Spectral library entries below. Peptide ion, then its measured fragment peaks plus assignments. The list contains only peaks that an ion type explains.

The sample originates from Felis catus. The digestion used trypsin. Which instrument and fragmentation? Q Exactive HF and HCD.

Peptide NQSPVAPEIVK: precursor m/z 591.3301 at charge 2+
(84.045, 18.0)[imm(E-H2O)] (84.081, 34.4)[imm(K-NH3)] (86.097, 60.8)[imm(L/I)]
(87.056, 37.2)[a1] (101.071, 15.9)[imm(Q)] (129.103, 53.9)[y1-H2O]
(130.087, 37.0)[y1-NH3] (147.113, 61.4)[y1] (226.082, 100.0)[b2-NH3]
(243.109, 79.1)[b2] (246.182, 15.6)[y2] (330.145, 18.2)[b3]
(340.188, 35.8)[internal-PEI] (355.198, 13.2)[internal-SPVA] (439.256, 17.1)[internal-PEIV]
(585.363, 64.0)[y5] (656.398, 30.7)[y6] (852.522, 42.0)[y8]
Est. probability: 0.99

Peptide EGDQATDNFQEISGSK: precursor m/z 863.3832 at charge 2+
(120.081, 8.4)[imm(F)] (129.103, 29.4)[y1-H2O] (130.086, 11.9)[y1-NH3]
(147.113, 30.4)[y1] (169.061, 19.1)[b2-H2O] (183.113, 12.5)[internal-IS-H2O]
(201.124, 40.5)[internal-IS] (234.145, 20.1)[y2] (244.094, 30.6)[internal-DQ]
(258.110, 10.5)[internal-QE] (258.146, 12.1)[internal-ISG] (284.088, 53.1)[b3-H2O]
(291.167, 25.4)[y3] (301.115, 67.3)[internal-GDQ] (302.102, 8.0)[b3]
(360.186, 8.9)[y4-H2O] (378.198, 100.0)[y4] (412.144, 48.3)[b4-H2O]
(483.185, 24.6)[b5-H2O] (491.286, 48.1)[y5] (602.324, 22.1)[y6-H2O]
(620.323, 33.1)[y6] (717.279, 8.9)[b7] (731.362, 11.6)[y7-NH3]
(748.388, 30.7)[y7] (895.451, 12.3)[y8] (1009.504, 12.0)[y9]
(1124.525, 34.7)[y10] (1225.575, 49.6)[y11] (1296.598, 38.6)[y12]
Est. probability: 0.99